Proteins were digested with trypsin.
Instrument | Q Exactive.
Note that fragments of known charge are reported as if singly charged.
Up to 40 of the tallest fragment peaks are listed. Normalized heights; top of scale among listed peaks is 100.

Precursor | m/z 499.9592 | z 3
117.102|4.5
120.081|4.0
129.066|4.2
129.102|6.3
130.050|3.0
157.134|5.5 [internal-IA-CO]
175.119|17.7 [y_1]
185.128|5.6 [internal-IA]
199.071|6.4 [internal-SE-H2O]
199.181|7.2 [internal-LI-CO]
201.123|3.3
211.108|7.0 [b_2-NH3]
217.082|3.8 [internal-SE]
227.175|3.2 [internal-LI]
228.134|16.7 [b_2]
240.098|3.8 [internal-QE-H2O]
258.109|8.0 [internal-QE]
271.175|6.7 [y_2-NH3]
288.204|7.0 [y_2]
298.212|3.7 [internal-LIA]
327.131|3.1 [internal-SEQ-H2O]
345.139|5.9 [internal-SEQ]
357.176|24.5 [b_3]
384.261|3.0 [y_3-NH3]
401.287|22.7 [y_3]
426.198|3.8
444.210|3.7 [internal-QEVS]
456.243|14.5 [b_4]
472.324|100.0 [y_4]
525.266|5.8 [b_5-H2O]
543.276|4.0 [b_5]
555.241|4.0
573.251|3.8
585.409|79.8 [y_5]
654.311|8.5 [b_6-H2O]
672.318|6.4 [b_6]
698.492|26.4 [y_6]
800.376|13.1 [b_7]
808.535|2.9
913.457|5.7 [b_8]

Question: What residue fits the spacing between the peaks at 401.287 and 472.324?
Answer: They sit 71.037 apart, and that matches alanine (A) (residue mass 71.037).

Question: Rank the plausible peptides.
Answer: VQEVSEQLIALLR
Confidence: 99%

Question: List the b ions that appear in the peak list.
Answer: b2, b3, b4, b5, b6, b7 and b8.

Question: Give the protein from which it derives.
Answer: Vitellogenin (NEMVEDRAFT_v1g205229, A7S177), residues 860 to 872.